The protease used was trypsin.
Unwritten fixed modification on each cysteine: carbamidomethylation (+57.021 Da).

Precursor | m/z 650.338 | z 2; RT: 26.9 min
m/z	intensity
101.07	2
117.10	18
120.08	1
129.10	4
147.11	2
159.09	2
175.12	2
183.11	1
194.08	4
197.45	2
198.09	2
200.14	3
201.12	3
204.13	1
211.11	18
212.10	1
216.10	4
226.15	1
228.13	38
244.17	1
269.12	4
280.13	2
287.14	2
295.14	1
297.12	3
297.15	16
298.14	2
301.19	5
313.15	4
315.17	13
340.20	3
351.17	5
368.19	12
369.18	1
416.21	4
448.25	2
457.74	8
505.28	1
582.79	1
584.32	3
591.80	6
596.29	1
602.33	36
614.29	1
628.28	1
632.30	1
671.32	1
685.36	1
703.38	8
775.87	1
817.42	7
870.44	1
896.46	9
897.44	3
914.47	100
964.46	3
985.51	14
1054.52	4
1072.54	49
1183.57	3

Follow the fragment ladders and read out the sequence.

Neutral precursor mass: 1298.661 Da, from m/z 650.338 at charge 2+.

y series, read from the C-terminus, beginning at water plus a proton (19.018):
y1 147.11: +128.09 = K
y2 244.17: +97.06 = P
y3 301.19: +57.02 = G
y4 448.25: +147.06 = F
y5 505.28: +57.03 = G
y6 602.33: +97.05 = P
y7 703.38: +101.05 = T
y8 817.42: +114.04 = N
y9 914.47: +97.05 = P
y10 985.51: +71.04 = A
y11 1072.54: +87.03 = S
From the last y ion to the intact peptide (MH+): 227.13 = a mass that would fit A + R, or L/I + N, or Q + V

Take a proton (1.007) as the start and read the b series from the N-terminus:
b2 228.13: +227.12 = a mass that would fit A + R, or L/I + N, or Q + V
b3 315.17: +87.04 = S

So far the sequence reads <gap 227.12>SAPNTPGFGPK, with masses in place of the unread parts.

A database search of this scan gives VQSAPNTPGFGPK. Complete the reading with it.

Gap 227.12 -> VQ (227.127)
Whole peptide: calculated 1298.662 Da, measured 1298.661.

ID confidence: near certain
Peak assignments: imm Q = 101.07 | imm F = 120.08 | y1-H2O = 129.10 | y1 = 147.11 | internal QS-H2O = 198.09 | a2 = 200.14 | b2-NH3 = 211.11 | internal PN = 212.10 | internal QS = 216.10 | y2-H2O = 226.15 | b2 = 228.13 | y2 = 244.17 | internal QSA-H2O = 269.12 | internal QSA = 287.14 | internal PNT-H2O = 295.14 | b3-H2O = 297.15 | b3-NH3 = 298.14 | y3 = 301.19 | internal PNT = 313.15 | b3 = 315.17 | b4-H2O = 368.19 | b4-NH3 = 369.18 | y4 = 448.25 | y9++ = 457.74 | y5 = 505.28 | y12-H2O++ = 591.80 | y6 = 602.33 | internal PNTPGF = 614.29 | y7-H2O = 685.36 | y7 = 703.38 | y8 = 817.42 | y9-H2O = 896.46 | y9-NH3 = 897.44 | y9 = 914.47 | y10 = 985.51 | y11-H2O = 1054.52 | y11 = 1072.54 | y12-NH3 = 1183.57